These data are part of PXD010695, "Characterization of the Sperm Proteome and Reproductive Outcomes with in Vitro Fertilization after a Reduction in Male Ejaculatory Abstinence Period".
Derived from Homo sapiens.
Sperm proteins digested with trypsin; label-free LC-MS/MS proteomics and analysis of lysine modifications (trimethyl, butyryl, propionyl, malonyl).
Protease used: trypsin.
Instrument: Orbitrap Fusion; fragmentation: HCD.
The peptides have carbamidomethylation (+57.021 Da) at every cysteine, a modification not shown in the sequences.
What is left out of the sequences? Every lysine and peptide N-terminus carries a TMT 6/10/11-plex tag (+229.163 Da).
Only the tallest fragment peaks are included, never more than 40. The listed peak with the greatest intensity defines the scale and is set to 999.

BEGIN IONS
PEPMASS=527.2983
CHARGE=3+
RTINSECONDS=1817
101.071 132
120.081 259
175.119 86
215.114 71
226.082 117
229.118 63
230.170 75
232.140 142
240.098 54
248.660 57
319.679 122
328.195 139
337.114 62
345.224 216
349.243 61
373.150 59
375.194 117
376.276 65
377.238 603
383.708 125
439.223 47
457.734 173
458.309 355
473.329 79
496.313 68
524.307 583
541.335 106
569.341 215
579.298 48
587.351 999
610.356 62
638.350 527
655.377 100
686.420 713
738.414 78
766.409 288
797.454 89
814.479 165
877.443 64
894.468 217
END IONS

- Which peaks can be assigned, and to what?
  y1 +R = 175.119, y2 +G = 232.140, y3 +L = 345.224, y4 +I = 458.309, y5 +E = 587.351, y6 +V = 686.420, y7 +Q = 814.479, b1 +F = 377.238, b2 +F = 524.307, b3 +N = 638.350, b4 +Q = 766.409, b5 +Q = 894.468, y2-NH3 = 215.114, y3-NH3 = 328.195, y5-H2O = 569.341, y7-NH3 = 797.454, b5-NH3 = 877.443, a1 = 349.243, a2 = 496.313, a3 = 610.356, a4 = 738.414, int(VE) = 229.118, imm Q = 101.071, imm F = 120.081, whole tag = 230.170

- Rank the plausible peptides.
  FFNQQVEILGR 0.99

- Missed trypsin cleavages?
  There are none.